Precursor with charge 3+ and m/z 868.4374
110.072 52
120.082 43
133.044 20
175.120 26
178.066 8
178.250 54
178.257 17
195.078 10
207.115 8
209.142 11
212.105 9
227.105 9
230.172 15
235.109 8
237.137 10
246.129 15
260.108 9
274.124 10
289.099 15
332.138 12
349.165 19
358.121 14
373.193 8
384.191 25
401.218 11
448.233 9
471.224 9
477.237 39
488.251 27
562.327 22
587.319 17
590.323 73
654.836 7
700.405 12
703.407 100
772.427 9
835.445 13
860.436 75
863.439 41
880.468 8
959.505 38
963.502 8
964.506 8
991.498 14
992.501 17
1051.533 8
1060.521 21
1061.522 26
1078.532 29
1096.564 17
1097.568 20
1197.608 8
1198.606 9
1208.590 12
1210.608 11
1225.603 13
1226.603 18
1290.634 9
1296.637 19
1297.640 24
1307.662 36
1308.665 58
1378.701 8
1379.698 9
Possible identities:
1. [TMT6plex]-SC[Carbamidomethyl]LLC[Carbamidomethyl]QSFAPNHVC[Carbamidomethyl]IVSPER: 0.99
Modified residues: a TMT 6/10/11-plex tag on the N-terminus, carbamidomethylation on C2, carbamidomethylation on C5 and carbamidomethylation on C14; Precursor error: +9.5 ppm; Explained intensity: 88%; Cleavages seen: 17 of 19; Measured neutral mass: 2602.290 Da; Termini: one end was not made by the enzyme; Stretches of unproven order: S1-C2, P18-E19
Annotation: 110.072: imm H | 120.082: imm F | 133.044: imm C(cam) | 175.120: y(1) | 207.115: SF-CO internal | 209.142: HV-CO internal | 212.105: PN internal | 227.105: PE internal | 230.172: cleaved tag | 235.109: SF internal | 237.137: HV internal | 246.129: C[Carbamidomethyl]L-CO internal | 260.108: VC[Carbamidomethyl] internal | 274.124: C[Carbamidomethyl]L internal | 289.099: C[Carbamidomethyl]Q internal | 349.165: PNH internal | 373.193: VC[Carbamidomethyl]I internal | 384.191: y(3)-NH3 | 401.218: y(3) | 448.233: PNHV internal | 471.224: y(4)-NH3 | 477.237: b(2) | 488.251: y(4) | 562.327: a(3) | 587.319: y(5) | 590.323: b(3) | 700.405: y(6) | 703.407: b(4) | 835.445: a(5) | 860.436: y(7) | 863.439: b(5) | 959.505: y(8) | 963.502: a(6) | 964.506: a(6) 13C | 991.498: b(6) | 992.501: b(6) 13C | 1060.521: b(7)-H2O | 1061.522: b(7)-H2O 13C | 1078.532: b(7) | 1096.564: y(9) | 1097.568: y(9) 13C | 1197.608: a(8) | 1198.606: a(8) 13C | 1210.608: y(10) | 1225.603: b(8) | 1226.603: b(8) 13C | 1290.634: y(11)-NH3 | 1296.637: b(9) | 1297.640: b(9) 13C | 1307.662: y(11) | 1308.665: y(11) 13C | 1378.701: y(12) | 1379.698: y(12) 13C

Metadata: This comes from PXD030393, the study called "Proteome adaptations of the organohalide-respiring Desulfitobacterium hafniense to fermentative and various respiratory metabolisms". The sample was obtained from Desulfitobacterium hafniense DCB-2. Conditions of this sample: strain: DCB-2; material: cells; extract: OFF-Gel peptide fraction; fraction: 09. Protein digestion was performed with trypsin. For these measurements the instrument was Orbitrap Fusion Lumos and fragmentation was done by HCD.